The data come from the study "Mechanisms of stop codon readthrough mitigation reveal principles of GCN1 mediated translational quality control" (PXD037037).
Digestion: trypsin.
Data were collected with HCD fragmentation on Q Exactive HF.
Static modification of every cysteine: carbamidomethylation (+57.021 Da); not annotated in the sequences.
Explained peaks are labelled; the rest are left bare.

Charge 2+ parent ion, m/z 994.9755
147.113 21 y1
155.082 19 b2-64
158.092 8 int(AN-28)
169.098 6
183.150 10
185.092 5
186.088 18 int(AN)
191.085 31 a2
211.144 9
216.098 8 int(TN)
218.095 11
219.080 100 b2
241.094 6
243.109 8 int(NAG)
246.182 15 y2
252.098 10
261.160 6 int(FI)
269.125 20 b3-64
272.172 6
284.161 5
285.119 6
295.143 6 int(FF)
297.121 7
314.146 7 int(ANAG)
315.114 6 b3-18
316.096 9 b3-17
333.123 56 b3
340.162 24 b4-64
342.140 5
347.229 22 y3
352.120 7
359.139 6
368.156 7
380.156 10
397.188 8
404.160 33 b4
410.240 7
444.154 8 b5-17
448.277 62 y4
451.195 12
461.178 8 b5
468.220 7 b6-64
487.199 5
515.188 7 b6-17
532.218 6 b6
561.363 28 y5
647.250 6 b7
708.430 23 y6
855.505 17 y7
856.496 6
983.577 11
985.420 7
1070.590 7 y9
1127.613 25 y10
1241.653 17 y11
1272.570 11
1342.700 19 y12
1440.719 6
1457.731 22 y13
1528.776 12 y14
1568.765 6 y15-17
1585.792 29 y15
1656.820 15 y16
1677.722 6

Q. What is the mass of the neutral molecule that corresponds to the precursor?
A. It comes to 1987.936 Da, via (m/z − 1.00728) × 2.

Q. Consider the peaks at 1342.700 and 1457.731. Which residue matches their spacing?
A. The observed gap, 115.031, agrees with the residue mass of aspartate (D), 115.027.

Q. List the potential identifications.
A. M(+15.99)ANAGADTNGSQFFITTVK
Probability correct: 0.99

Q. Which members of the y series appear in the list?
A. y1, y2, y3, y4, y5, y6, y7, y9, y10, y11, y12, y13, y14, y15 and y16.

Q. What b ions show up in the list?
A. b2, b3, b4, b5, b6 and b7.